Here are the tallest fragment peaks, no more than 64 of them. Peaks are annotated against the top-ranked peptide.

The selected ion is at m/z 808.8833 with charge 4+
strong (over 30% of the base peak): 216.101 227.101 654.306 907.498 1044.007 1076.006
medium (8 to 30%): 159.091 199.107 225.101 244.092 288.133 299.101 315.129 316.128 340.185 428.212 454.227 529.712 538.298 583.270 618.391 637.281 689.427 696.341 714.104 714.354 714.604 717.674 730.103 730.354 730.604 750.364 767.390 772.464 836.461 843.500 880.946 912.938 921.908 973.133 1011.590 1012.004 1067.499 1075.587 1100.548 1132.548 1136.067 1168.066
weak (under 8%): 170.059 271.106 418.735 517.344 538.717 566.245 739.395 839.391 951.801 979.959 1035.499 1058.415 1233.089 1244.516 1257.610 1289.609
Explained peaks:
  517.344 y4
  618.391 y5 +T
  689.427 y6 +A
  836.461 y7 +M[Oxidation]
  418.735 y7++
  907.498 y8 +A
  1075.587 y10 +PA
  538.298 y10++
  912.938 y16++
  1076.006 y19++ +PND
  717.674 y19+++
  1132.548 y20++ +I
  1168.066 y21++ +A
  1289.609 y23++ +NE
  973.133 y26+++ +PEL
  730.103 y26++++
  316.128 b2 +WE
  772.464 y7-CH4SO
  843.500 y8-CH4SO
  1011.590 y10-CH4SO
  880.946 y16-CH4SO++
  1044.007 y19-CH4SO++
  1067.499 y19-NH3++
  1100.548 y20-CH4SO++
  1136.067 y21-CH4SO++
  1257.610 y23-CH4SO++
  288.133 a2
  315.129 internal NEA
  340.185 internal PEL
  428.212 internal LNEA
  454.227 internal PELN
  583.270 internal PELNE
  654.306 internal PELNEA
  159.091 immonium W
  730.354 y26++++ 13C
  730.604 y26++++ 13C2
Best match: WEPELNEAIPNDERDTTM[Oxidation]PAAM[Oxidation]ATTLRK, 0.90
Mods: oxidation on M18 and oxidation on M22; Molecular formula: C136H218N38O49S2; Error: -4.2 ppm; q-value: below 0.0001; Stretches of unproven order: W1-E2, P3-L5, N6-E7, P10-D12, E13-M18, P19-A20, T25-K28

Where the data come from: Digestion: trypsin. Peptides were fragmented with HCD and the spectra were recorded on Orbitrap Fusion Lumos.